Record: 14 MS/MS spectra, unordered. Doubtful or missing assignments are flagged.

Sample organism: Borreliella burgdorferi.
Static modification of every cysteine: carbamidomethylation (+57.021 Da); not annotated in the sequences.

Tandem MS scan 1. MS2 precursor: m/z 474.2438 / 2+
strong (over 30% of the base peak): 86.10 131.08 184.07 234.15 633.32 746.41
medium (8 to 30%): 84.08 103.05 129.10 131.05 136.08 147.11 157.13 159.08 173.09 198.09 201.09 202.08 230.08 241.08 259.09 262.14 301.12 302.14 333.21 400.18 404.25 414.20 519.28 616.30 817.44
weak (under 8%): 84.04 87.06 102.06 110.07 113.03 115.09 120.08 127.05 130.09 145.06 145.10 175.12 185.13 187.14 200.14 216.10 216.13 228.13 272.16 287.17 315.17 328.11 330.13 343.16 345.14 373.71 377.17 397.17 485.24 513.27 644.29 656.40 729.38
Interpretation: [+42.0106]-SALNDAVSK isolated at M+1
Confidence: fairly confident, 90%
Not ruled out: n/a
Backbone bonds with an ion: 8 of 8
Observed mass: 946.473 Da (M+1 peak)
Ion assignments: 633.32 is y6 | 86.10 is Imm-L/I | 746.41 is y7 | 234.15 is y2 | 301.12 is int. NDA | 129.10 is y1-H2O | 519.28 is y5 | 817.44 is y8 | 201.09 is b2 | 147.11 is y1 | 404.25 is y4 | 173.09 is a2 | 333.21 is y3 | 616.30 is y6-NH3 | 202.08 is int. ND-CO | 414.20 is int. ALND | 157.13 is int. AL-CO | 230.08 is int. ND | 84.08 is Imm-K-NH3 | 400.18 is int. NDAV | 102.06 is a1 | 130.09 is y1-NH3 | 373.71 is y7²⁺ | 343.16 is int. LND | 216.13 is y2-H2O | 185.13 is int. AL | 228.13 is int. LN | 729.38 is y7-NH3 | 87.06 is Imm-N | 200.14 is int. LN-CO

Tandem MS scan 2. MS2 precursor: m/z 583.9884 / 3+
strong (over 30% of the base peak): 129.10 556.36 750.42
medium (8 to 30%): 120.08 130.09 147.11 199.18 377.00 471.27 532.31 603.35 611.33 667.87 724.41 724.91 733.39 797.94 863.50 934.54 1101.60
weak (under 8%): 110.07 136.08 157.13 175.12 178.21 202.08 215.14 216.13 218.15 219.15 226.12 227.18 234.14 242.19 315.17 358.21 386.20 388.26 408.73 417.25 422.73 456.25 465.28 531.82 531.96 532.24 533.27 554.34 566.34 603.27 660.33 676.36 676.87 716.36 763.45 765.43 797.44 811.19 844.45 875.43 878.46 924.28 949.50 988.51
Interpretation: [+42.0106]-IKNSSDKAIFASNLAK isolated at M+1
Confidence: fairly confident, 90%
Not ruled out: n/a
Backbone bonds with an ion: 11 of 15
Observed mass: 1748.943 Da (M+1 peak)
Ion assignments: 129.10 is y1-H2O | 750.42 is y7 | 733.39 is y14²⁺ | 603.35 is y6 | 863.50 is y8 | 934.54 is y9 | 147.11 is y1 | 130.09 is y1-NH3 | 532.31 is y5 | 120.08 is Imm-F | 797.94 is y15²⁺ iso1 | 218.15 is y2 | 797.44 is y15²⁺ | 531.96 is y15³⁺ | 676.87 is y13²⁺ iso1 | 386.20 is int. ASNL | 676.36 is y13²⁺ | 315.17 is int. DKA | 531.82 is y10²⁺

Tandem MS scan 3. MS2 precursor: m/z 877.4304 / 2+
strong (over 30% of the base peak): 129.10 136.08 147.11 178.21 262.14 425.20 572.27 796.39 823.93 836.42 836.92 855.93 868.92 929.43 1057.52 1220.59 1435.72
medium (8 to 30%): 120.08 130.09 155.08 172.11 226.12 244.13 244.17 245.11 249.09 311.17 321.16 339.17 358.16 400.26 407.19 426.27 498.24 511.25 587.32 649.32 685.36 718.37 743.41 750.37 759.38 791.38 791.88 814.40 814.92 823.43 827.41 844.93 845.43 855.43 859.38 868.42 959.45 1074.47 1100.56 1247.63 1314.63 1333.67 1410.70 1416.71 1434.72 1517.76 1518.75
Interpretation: no reliable match
Observed mass: 1752.846 Da

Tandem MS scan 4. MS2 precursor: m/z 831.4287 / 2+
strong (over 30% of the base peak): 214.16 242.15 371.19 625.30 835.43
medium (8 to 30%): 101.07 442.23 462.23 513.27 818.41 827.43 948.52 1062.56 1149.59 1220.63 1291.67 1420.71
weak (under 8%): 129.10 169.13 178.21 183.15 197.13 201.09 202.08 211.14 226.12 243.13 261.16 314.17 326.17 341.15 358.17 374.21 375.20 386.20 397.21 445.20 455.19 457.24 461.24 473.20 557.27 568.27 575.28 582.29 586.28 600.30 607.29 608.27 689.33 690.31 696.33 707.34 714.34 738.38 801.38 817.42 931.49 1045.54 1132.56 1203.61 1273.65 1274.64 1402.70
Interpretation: unidentified
Observed mass: 1660.843 Da

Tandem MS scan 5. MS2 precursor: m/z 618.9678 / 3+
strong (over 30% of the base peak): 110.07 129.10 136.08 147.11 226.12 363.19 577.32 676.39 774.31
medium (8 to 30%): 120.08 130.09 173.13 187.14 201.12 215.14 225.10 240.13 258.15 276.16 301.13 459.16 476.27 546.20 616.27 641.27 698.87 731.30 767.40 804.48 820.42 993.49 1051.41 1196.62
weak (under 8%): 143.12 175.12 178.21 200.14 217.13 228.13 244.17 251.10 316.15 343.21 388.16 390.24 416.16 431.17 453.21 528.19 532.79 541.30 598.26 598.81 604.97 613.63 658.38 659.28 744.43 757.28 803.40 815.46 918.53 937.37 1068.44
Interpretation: [+42.0106]-DYHSIDYNKVTISEK isolated at M+1
Confidence: confident, 99%
Not ruled out: n/a
Backbone bonds with an ion: 12 of 14
Observed mass: 1853.882 Da (M+1 peak)
Ion assignments: 129.10 is y1-H2O | 136.08 is Imm-Y | 577.32 is y5 | 676.39 is y6 | 110.07 is Imm-H | 147.11 is y1 | 363.19 is y3 | 130.09 is y1-NH3 | 276.16 is y2 | 258.15 is y2-H2O | 804.48 is y7 | 476.27 is y4 | 173.13 is int. SI-CO | 301.13 is int. YH | 215.14 is int. TI | 225.10 is int. HS | 698.87 is y12²⁺ | 187.14 is int. TI-CO | 201.12 is int. SI | 767.40 is y13²⁺ | 1196.62 is y10 | 541.30 is y9²⁺ | 453.21 is int. HSID | 598.81 is y10²⁺ | 532.79 is y9-NH3²⁺ | 658.38 is y6-H2O | 918.53 is y8 | 388.16 is int. YHS | 316.15 is int. SID

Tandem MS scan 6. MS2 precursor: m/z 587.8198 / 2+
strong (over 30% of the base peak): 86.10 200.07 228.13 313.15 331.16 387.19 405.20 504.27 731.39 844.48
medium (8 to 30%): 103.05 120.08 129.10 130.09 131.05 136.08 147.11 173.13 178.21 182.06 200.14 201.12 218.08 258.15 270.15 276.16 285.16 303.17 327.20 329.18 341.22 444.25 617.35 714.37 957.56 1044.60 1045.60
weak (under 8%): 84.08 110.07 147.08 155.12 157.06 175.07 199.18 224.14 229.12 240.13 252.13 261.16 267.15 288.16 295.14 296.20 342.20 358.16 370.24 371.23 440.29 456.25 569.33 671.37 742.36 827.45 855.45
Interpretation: [+42.0106]-SSLLNIVEEK isolated at M+1
Confidence: fairly confident, 90%
Not ruled out: n/a
Backbone bonds with an ion: 9 of 9
Observed mass: 1173.625 Da (M+1 peak)
Ion assignments: 844.48 is y7 | 731.39 is y6 | 86.10 is Imm-L/I | 504.27 is y4 | 387.19 is y3-H2O | 228.13 is int. LN | 405.20 is y3 | 276.16 is y2 | 129.10 is y1-H2O | 617.35 is y5 | 341.22 is int. LLN | 957.56 is y8 | 258.15 is y2-H2O | 173.13 is int. SL-CO | 147.11 is y1 | 1045.60 is y9 iso1 | 201.12 is int. SL | 1044.60 is y9 | 714.37 is y6-NH3 | 327.20 is int. NIV | 130.09 is y1-NH3 | 200.14 is int. LN-CO | 84.08 is Imm-K-NH3 | 456.25 is int. NIVE | 229.12 is int. VE | 358.16 is int. VEE | 342.20 is int. IVE | 440.29 is int. LNIV | 827.45 is y7-NH3

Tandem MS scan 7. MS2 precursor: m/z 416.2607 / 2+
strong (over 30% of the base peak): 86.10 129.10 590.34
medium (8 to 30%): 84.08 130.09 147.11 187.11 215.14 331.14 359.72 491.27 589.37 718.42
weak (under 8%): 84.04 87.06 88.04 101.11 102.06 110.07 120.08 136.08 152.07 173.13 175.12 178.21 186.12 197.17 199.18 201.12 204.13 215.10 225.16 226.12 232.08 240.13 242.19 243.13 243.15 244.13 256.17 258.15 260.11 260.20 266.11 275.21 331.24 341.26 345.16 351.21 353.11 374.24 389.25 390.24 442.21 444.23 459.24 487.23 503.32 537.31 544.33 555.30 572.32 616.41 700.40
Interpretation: LKVCAIK
Confidence: confident, 99%
Not ruled out: n/a
Backbone bonds with an ion: 6 of 6
Observed mass: 830.507 Da
Ion assignments: 129.10 is y1-H2O | 86.10 is Imm-L/I | 590.34 is y5 | 84.08 is Imm-K-NH3 | 331.14 is int. VCA | 147.11 is y1 | 718.42 is y6 | 491.27 is y4 | 130.09 is y1-NH3 | 359.72 is y6²⁺ | 260.20 is y2 | 260.11 is int. VC | 572.32 is b5 | 351.21 is y6-NH3²⁺ | 345.16 is int. CAI | 331.24 is y3 | 242.19 is b2 | 232.08 is int. CA | 544.33 is a5 | 444.23 is int. VCAI | 459.24 is int. KVCA | 341.26 is b3 | 555.30 is b5-NH3 | 225.16 is b2-NH3 | 101.11 is Imm-K

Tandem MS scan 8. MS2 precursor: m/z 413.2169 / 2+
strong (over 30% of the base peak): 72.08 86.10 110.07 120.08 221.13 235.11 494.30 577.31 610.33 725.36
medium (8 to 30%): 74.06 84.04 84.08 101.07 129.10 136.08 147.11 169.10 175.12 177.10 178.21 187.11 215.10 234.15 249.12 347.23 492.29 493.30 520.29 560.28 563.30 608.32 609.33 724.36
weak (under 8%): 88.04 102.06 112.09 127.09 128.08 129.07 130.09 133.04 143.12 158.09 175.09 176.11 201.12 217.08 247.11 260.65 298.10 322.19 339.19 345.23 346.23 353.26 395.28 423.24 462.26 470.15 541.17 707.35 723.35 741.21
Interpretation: none found
Observed mass: 824.419 Da

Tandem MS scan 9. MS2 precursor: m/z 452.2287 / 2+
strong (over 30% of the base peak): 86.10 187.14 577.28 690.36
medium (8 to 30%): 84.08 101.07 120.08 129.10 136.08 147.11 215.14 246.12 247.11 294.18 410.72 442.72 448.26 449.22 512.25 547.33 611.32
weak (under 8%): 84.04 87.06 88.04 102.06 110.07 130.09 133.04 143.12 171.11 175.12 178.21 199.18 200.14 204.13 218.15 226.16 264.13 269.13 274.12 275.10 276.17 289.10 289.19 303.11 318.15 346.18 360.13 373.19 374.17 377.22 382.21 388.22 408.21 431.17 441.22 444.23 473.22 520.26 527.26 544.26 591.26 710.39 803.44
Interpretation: QYVAM[+15.9949]FK isolated at M+1
Confidence: confident, 99%
Not ruled out: n/a
Backbone bonds with an ion: 5 of 6
Observed mass: 902.443 Da (M+1 peak)
Ion assignments: 129.10 is y1-H2O | 512.25 is y4 | 84.08 is Imm-K-NH3 | 547.33 is y5-CH4SO | 611.32 is y5 | 136.08 is Imm-Y | 442.72 is parent-H2O²⁺ | 147.11 is y1 | 448.26 is y4-CH4SO | 294.18 is y2 | 101.07 is a1 | 120.08 is Imm-F | 130.09 is y1-NH3 | 84.04 is Imm-Q-NH3 | 441.22 is y3 | 264.13 is a2 | 274.12 is b2-H2O | 444.23 is b4-H2O | 377.22 is y3-CH4SO | 591.26 is b5-H2O | 373.19 is b3-H2O | 374.17 is b3-NH3 | 710.39 is y6-CH4SO | 276.17 is y2-H2O | 275.10 is b2-NH3 | 318.15 is int. VAM[+15.9949]

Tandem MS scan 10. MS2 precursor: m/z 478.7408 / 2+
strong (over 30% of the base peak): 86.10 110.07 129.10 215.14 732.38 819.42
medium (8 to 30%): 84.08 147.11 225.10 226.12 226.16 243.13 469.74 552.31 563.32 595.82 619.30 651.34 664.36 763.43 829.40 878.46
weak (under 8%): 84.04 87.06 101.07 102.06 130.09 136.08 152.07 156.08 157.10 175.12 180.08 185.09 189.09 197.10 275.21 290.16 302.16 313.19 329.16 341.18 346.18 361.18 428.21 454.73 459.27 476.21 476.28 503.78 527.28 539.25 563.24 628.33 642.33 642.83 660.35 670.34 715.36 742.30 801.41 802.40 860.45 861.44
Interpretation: not identified
Observed mass: 955.467 Da

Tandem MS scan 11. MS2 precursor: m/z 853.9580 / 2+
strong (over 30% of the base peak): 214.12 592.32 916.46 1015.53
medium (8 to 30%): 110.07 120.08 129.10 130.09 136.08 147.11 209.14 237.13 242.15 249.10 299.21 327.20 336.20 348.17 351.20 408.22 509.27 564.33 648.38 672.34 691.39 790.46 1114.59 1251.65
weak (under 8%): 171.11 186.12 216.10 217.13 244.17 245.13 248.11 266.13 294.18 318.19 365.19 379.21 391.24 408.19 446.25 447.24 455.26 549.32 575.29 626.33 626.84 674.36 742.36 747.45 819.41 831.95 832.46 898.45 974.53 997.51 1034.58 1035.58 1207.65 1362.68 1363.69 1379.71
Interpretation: [+42.0106]-GLIQ[+0.9840]HVVPFYTGGFK isolated at M+1
Confidence: fairly confident, 90%
Not ruled out: n/a
Backbone bonds with an ion: 11 of 14
Observed mass: 1705.901 Da (M+1 peak)
Ion assignments: 916.46 is y8 | 1015.53 is y9 | 509.27 is y5 | 1114.59 is y10 | 129.10 is y1-H2O | 110.07 is Imm-H | 136.08 is Imm-Y | 1251.65 is y11 | 408.22 is y4 | 672.34 is y6 | 120.08 is Imm-F | 147.11 is y1 | 336.20 is int. HVV | 130.09 is y1-NH3 | 237.13 is int. HV | 351.20 is y3 | 209.14 is int. HV-CO | 294.18 is y2 | 898.45 is y8-H2O | 1363.69 is y12-H2O iso1 | 819.41 is y7 | 245.13 is int. PF | 1362.68 is y12-H2O | 216.10 is int. TGG | 408.19 is int. PFY | 1035.58 is b9 iso1 | 217.13 is int. PF-CO | 1034.58 is b9 | 997.51 is y9-H2O | 626.84 is y11²⁺ iso1 | 626.33 is y11²⁺

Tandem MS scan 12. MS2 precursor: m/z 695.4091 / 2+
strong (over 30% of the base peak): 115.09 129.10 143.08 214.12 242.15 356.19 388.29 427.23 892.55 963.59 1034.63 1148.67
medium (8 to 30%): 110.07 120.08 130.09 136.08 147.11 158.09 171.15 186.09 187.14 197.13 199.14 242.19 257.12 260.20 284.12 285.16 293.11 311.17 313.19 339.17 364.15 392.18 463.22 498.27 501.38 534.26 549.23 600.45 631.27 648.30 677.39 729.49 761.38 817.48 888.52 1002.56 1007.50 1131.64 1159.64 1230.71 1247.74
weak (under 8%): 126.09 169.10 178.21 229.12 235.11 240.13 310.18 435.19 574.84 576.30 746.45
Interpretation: [+42.0106]-VVNAAYEVIKLK isolated at M+1
Confidence: leaning, 70%
Not ruled out: [+42.0106]-VVN[+0.9840]AAYEVIKLK, doubtful, 20%
The 1 Da shift has two readings: isotope or deamidation.
Observed mass: 1388.804 Da (M+1 peak)
Ion assignments, taking the likeliest candidate: 963.59 is y8 | 1148.67 is y10 | 892.55 is y7 | 129.10 is y1-H2O | 1034.63 is y9 | 356.19 is int. VNAA | 388.29 is y3 | 285.16 is int. VNA | 729.49 is y6 | 1247.74 is y11 | 501.38 is y4 | 147.11 is y1 | 392.18 is int. YEV | 136.08 is Imm-Y | 600.45 is y5 | 242.19 is y2-H2O | 463.22 is int. AYEV | 260.20 is y2 | 130.09 is y1-NH3 | 257.12 is int. NAA | 364.15 is int. AYE | 1131.64 is y10-NH3 | 1230.71 is y11-NH3 | 574.84 is y10²⁺ | 435.19 is int. AAYE

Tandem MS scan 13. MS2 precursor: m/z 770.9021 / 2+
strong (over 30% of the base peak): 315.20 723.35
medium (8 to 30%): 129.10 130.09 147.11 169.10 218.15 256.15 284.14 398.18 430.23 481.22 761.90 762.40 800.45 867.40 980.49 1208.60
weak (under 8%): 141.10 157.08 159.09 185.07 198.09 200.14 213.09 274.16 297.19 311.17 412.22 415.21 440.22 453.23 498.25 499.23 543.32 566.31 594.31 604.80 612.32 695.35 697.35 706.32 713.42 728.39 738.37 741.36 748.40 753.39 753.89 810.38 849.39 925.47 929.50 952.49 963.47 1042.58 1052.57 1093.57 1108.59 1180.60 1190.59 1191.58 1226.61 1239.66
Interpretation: no confident match
Observed mass: 1539.790 Da

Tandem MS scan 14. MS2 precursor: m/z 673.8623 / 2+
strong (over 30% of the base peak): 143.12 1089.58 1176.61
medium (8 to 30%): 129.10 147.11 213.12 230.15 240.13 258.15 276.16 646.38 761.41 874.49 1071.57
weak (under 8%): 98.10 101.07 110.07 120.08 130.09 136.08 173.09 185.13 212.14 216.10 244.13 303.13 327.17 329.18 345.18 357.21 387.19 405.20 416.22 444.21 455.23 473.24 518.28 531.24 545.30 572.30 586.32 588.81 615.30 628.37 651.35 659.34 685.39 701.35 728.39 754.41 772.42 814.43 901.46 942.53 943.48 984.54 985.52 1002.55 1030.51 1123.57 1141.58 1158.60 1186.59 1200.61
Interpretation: ESKSINK[+42.0106]LEEK
Confidence: tentative, 50%
Not ruled out: [+42.0106]-ESKSINKLEEK, tentative, 50%
The doubt is over which residue is modified.
Observed mass: 1345.710 Da
Ion assignments, taking the likeliest candidate: 143.12 is Imm-K(ac) | 258.15 is y2-H2O | 129.10 is y1-H2O | 1071.57 is b9 | 147.11 is y1 | 276.16 is y2 | 518.28 is y4 | 1002.55 is y8 | 387.19 is y3-H2O | 405.20 is y3 | 545.30 is b5 | 985.52 is y8-NH3 | 130.09 is y1-NH3 | 327.17 is b3-H2O | 942.53 is b8 | 1200.61 is b10 | 659.34 is b6 | 984.54 is y8-H2O | 345.18 is b3